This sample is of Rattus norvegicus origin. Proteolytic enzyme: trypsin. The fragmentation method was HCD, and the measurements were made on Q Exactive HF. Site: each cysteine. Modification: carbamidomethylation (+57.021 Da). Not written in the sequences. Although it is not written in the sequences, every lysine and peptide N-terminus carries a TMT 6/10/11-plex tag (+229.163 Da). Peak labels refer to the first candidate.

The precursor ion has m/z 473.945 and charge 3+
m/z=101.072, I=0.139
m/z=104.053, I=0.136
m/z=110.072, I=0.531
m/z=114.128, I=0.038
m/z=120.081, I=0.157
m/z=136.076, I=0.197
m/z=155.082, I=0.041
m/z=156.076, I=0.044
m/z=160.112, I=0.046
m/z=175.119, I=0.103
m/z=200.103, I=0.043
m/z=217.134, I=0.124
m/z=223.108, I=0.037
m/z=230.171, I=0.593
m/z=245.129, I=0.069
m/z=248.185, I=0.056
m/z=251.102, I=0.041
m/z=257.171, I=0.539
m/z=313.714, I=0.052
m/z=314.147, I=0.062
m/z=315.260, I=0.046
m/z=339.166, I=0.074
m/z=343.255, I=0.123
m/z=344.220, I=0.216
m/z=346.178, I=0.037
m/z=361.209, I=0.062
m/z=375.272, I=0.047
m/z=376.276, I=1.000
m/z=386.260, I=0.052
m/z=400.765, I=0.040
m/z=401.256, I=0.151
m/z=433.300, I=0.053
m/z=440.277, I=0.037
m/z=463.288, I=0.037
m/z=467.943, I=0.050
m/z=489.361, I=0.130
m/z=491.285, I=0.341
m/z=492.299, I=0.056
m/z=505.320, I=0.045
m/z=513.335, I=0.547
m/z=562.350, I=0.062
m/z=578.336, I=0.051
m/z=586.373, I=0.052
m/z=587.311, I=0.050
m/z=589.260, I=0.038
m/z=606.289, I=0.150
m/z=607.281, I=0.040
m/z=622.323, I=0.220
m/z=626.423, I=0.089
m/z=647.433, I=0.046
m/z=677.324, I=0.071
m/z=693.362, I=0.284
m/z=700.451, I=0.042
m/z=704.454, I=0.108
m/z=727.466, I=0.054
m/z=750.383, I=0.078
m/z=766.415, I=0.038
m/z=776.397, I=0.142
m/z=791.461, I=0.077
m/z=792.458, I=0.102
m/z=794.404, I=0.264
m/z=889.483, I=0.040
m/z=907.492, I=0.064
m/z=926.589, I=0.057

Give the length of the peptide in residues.
Number of residues: 8.

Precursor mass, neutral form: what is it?
1418.813 Da, where the mass equals 3 times (m/z − 1.00728).

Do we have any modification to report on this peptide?
No reportable modification.

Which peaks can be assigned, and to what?
m/z 376.276: y1
m/z 230.171: cleaved tag
m/z 513.335: y2
m/z 257.171: y2++
m/z 110.072: imm(H)
m/z 491.285: b2
m/z 693.362: b4
m/z 794.404: b5
m/z 622.323: b3
m/z 120.081: imm(F)
m/z 776.397: b5-H2O
m/z 104.053: imm(M)
m/z 626.423: y3
m/z 907.492: b6
m/z 727.466: y4
m/z 313.714: y3++
m/z 467.943: p-H2O+++
m/z 889.483: b6-H2O
m/z 766.415: a5
m/z 463.288: a2

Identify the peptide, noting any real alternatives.
NFMATLHK
Certainty: 0.99
Not ruled out: none

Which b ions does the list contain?
b2, b3, b4, b5 and b6.

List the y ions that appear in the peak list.
y1, y2, y3 and y4.

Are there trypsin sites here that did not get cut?
No missed cleavages.